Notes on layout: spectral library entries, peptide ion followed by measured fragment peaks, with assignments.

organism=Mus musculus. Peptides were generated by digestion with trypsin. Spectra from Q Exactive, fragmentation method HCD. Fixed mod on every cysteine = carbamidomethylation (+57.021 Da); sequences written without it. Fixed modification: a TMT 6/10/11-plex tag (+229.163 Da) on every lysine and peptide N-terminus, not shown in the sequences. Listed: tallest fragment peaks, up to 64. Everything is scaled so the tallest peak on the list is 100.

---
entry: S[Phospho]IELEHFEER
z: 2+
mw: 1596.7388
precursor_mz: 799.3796
peakList:
  120.081: 11  # F immonium
  136.076: 4
  158.093: 7  # y1-NH3
  173.150: 26
  175.119: 47  # y1
  175.157: 15
  176.160: 29
  186.153: 12
  187.072: 5
  188.160: 11
  230.171: 100  # whole tag
  248.181: 9
  249.099: 7
  257.140: 7
  267.109: 5
  269.125: 5
  273.213: 4
  277.119: 6
  285.135: 14
  287.135: 6  # y2-NH3
  289.208: 8
  299.192: 30
  304.162: 32  # y2
  317.203: 12
  369.175: 5  # a1
  376.276: 21
  380.194: 5  # int(LEH)
  384.281: 6
  396.167: 10  # int(EHF-H2O)
  402.292: 4
  412.276: 10  # b2-H3PO4
  414.178: 6  # int(EHF)
  430.286: 6
  460.756: 10  # b6-H3PO4++
  469.761: 8
  513.326: 4
  541.320: 13  # b3-H3PO4
  543.221: 6  # int(EHFE)
  559.330: 15
  571.366: 6
  580.275: 7  # y4
  639.293: 4  # b3
  654.403: 6  # b4-H3PO4
  656.306: 4
  672.414: 9
  700.308: 5  # y5-NH3
  717.333: 25  # y5
  750.389: 12  # precursor-H3PO4++
  759.394: 23
  783.446: 16  # b5-H3PO4
  801.457: 20
  881.423: 6  # b5
  920.504: 5  # b6-H3PO4
  959.458: 11  # y7
  1088.499: 7  # y8
  1201.591: 6  # y9
  1270.602: 6
  1324.619: 10
  1327.628: 10
  1342.649: 6
  1343.644: 6
  1344.649: 8
  1360.664: 7
  1363.657: 5
P(correct): 99%

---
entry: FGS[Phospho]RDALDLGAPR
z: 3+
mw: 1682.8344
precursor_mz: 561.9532
peakList:
  120.081: 33  # F immonium
  136.076: 5
  140.082: 29
  155.118: 5
  157.134: 5
  158.093: 24  # y1-NH3
  167.082: 7
  169.134: 7
  173.150: 8
  175.119: 47  # y1
  176.160: 7
  186.153: 8
  188.160: 10
  195.077: 5
  201.124: 5  # int(LD-CO)
  212.139: 11
  229.119: 6  # int(LD)
  229.167: 5
  230.171: 100  # whole tag
  242.150: 6  # int(LGA)
  248.181: 23
  255.146: 91  # y2-NH3
  272.172: 26  # y2
  273.213: 6
  301.207: 6
  309.185: 6
  315.260: 6
  326.184: 6  # y3-NH3
  330.196: 9  # b4-H3PO4++
  339.201: 10  # int(LGAP)
  343.210: 6  # y3
  349.244: 5  # a1
  351.717: 15
  376.276: 40
  377.239: 13  # b1
  379.195: 8
  387.709: 26  # b5-H3PO4++
  400.231: 34  # y4
  409.230: 7
  423.228: 6  # b6-H3PO4++
  434.261: 8  # b2
  451.288: 7
  465.773: 8
  489.361: 8
  496.288: 6  # y5-NH3
  501.291: 10
  513.316: 76  # y5
  520.309: 9
  529.294: 11  # precursor-H3PO4+++
  537.284: 59  # b8-H3PO4++
  546.288: 9
  593.824: 6  # b9-H3PO4++
  622.337: 28  # b10-H3PO4++
  628.341: 24  # y6
  643.858: 10
  714.376: 7
  716.380: 6
  741.424: 7  # y7
  757.385: 39
  812.462: 10  # y8
  828.424: 19
  916.432: 7
  919.439: 8
  927.490: 8  # y9
P(correct): 99%

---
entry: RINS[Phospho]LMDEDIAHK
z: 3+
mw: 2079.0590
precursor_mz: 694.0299
peakList:
  136.076: 11
  156.077: 6
  173.150: 4
  176.160: 4
  188.160: 5
  193.640: 8  # b1++
  201.124: 7
  209.104: 10  # int(AH)
  229.167: 5
  230.171: 91  # whole tag
  236.185: 4
  245.077: 7  # int(DE)
  248.181: 14
  257.171: 43  # y2++
  292.690: 9  # y3++
  307.203: 9  # b3++
  313.244: 5
  336.722: 5
  341.714: 36  # b4-H3PO4++
  344.251: 8
  360.105: 4  # int(DED)
  375.274: 5
  375.746: 9
  376.276: 100  # y1
  384.259: 16
  386.271: 7  # b1
  398.256: 16  # b5-H3PO4++
  444.267: 8
  449.780: 5
  463.777: 5  # b6-H3PO4++
  473.292: 4
  490.320: 16
  513.336: 54  # y2
  521.290: 36  # b7-H3PO4++
  530.296: 16
  573.310: 6
  584.373: 38  # y3
  585.810: 8  # b8-H3PO4++
  596.373: 7  # b3-NH3
  607.332: 5
  613.399: 5  # b3
  634.320: 7
  643.325: 67  # b9-H3PO4++
  652.330: 18
  665.395: 7
  672.424: 7
  682.421: 7  # b4-H3PO4
  683.466: 4
  687.352: 36
  697.456: 9  # y4
  700.421: 5
  778.478: 6
  790.399: 6
  795.506: 5  # b5-H3PO4
  818.393: 15
  835.488: 4
  889.430: 8
  960.469: 5
  1041.573: 13  # b7-H3PO4
  1059.585: 5
  1268.620: 5
  1285.644: 18  # b9-H3PO4
  1303.648: 5
  1441.760: 5
P(correct): 99%

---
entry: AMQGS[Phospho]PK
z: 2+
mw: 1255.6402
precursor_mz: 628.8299
peakList:
  136.076: 5
  146.060: 4
  173.150: 8
  174.055: 3
  175.119: 6
  175.157: 4
  176.160: 7
  185.056: 3
  186.154: 5
  188.160: 6
  209.056: 2
  211.108: 3
  226.082: 3
  229.166: 3
  230.171: 100  # whole tag
  231.062: 5
  248.181: 6
  273.213: 13  # a1
  278.159: 3
  292.156: 6
  301.208: 22  # b1
  317.203: 3
  327.674: 5
  331.218: 3
  345.198: 7
  359.213: 3
  362.224: 15
  367.230: 3
  376.276: 27  # y1
  392.196: 5
  402.256: 3
  404.253: 6  # a2
  432.249: 17  # b2
  454.263: 5
  471.279: 3
  473.329: 36  # y2
  496.273: 3
  497.276: 3
  532.311: 4  # a3
  560.307: 11  # b3
  565.843: 3
  579.839: 17  # precursor-H3PO4++
  580.333: 3
  583.304: 4
  588.844: 30
  599.373: 9  # y4-H3PO4
  617.329: 7  # b4
  617.377: 3
  650.301: 7
  654.342: 5
  686.349: 18  # b5-H3PO4
  704.360: 7
  755.390: 3
  765.327: 8
  783.386: 6
  858.471: 3  # y6-H3PO4
  880.351: 3
  1000.540: 3
  1001.545: 6
  1003.558: 5
  1018.552: 4
  1019.562: 6
  1020.551: 2
  1021.565: 3
P(correct): 99%